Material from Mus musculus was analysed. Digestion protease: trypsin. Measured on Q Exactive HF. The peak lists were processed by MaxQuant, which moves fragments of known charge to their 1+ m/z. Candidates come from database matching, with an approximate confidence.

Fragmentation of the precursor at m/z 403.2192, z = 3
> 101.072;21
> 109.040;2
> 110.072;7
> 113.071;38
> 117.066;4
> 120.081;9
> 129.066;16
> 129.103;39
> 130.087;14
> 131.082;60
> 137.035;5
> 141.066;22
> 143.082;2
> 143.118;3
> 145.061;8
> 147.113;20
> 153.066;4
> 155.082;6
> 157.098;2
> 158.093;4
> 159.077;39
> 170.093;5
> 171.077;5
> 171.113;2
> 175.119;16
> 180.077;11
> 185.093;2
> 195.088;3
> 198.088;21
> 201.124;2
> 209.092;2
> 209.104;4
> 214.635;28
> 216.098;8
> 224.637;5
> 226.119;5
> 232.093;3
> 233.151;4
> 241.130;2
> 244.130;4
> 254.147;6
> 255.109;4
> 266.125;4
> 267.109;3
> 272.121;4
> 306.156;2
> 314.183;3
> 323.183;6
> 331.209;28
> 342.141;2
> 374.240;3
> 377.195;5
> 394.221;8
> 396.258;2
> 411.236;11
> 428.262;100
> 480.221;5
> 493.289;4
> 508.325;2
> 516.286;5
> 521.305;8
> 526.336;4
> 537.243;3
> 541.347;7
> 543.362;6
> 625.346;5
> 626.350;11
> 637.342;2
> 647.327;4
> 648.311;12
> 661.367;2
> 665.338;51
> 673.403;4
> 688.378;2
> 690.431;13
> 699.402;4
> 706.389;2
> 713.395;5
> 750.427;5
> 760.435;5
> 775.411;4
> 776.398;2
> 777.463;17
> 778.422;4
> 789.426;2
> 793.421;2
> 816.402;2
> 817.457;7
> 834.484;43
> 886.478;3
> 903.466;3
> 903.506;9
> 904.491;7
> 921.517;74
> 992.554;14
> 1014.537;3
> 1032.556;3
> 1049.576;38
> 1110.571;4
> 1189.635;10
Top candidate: GTGAAGSFK(+57.02)LNK
Certainty: moderate, 75%
Neutral mass: 1206.636 Da
Ions assigned: 147.113 y1 | 131.082 y2++ | 374.240 y3 | 921.517 y8 | 992.554 y9 | 1049.576 y10 | 159.077 b2 | 216.098 b3 | 129.103 y1-H2O | 130.087 y1-NH3 | 244.130 y2-NH3 | 541.347 y4-H2O | 903.506 y8-H2O | 904.491 y8-NH3 | 1032.556 y10-NH3 | 516.286 y10-H2O++ | 141.066 b2-H2O | 198.088 b3-H2O | 816.402 b9-H2O | 120.081 imm. F